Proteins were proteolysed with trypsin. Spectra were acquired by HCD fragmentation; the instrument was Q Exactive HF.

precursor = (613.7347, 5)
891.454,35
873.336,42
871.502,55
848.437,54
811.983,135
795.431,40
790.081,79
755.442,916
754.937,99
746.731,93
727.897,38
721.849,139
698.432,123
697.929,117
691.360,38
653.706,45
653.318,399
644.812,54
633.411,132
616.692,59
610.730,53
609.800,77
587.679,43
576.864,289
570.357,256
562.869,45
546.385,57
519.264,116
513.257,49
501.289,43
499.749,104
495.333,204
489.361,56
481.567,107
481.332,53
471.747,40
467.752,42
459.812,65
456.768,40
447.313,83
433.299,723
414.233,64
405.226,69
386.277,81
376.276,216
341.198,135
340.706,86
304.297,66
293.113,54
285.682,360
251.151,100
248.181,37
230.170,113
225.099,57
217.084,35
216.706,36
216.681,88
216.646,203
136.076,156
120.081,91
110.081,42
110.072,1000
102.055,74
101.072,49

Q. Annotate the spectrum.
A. 376.276 -> y(1); 433.299 -> y(2); 570.357 -> y(3); 285.682 -> y(3)(2+); 414.233 -> y(5)(2+); 471.747 -> y(6)(2+); 609.800 -> y(8)(2+); 653.318 -> y(9)(2+); 721.849 -> y(10)(2+); 481.567 -> y(10)(3+); 519.264 -> y(11)(3+); 386.277 -> b(3)(2+); 459.812 -> b(4)(2+); 495.333 -> b(5)(2+); 576.864 -> b(6)(2+); 633.411 -> b(7)(2+); 697.929 -> b(8)(2+); 755.442 -> b(9)(2+); 811.983 -> b(10)(2+); 746.731 -> b(15)(3+); 341.198 -> y(4)-NH3(2+); 405.226 -> y(5)-H2O(2+); 644.812 -> y(9)-NH3(2+); 871.502 -> b(11)-H2O(2+); 217.084 -> internal SE; 225.099 -> internal HS; 251.151 -> internal LH; 101.072 -> immonium Q; 102.055 -> immonium E; 110.072 -> immonium H; 120.081 -> immonium F; 136.076 -> immonium Y; 230.170 -> cleaved tag; 698.432 -> b(8)(2+) iso1

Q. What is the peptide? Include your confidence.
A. (+229.16)-K(+229.16)LAFAYLEDLHSEFDEQHGK(+229.16)
P(correct): 0.99

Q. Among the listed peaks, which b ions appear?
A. b3, b4, b5, b6, b7, b8, b9, b10 and b15.

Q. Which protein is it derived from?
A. Vesicle-trafficking protein SEC22b (Sec22b, Q4KM74), residues 82 to 101.

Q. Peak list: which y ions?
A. y1, y2, y3, y5, y6, y8, y9, y10 and y11.

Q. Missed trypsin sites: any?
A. Cleavage did not occur after K1; the total is 1.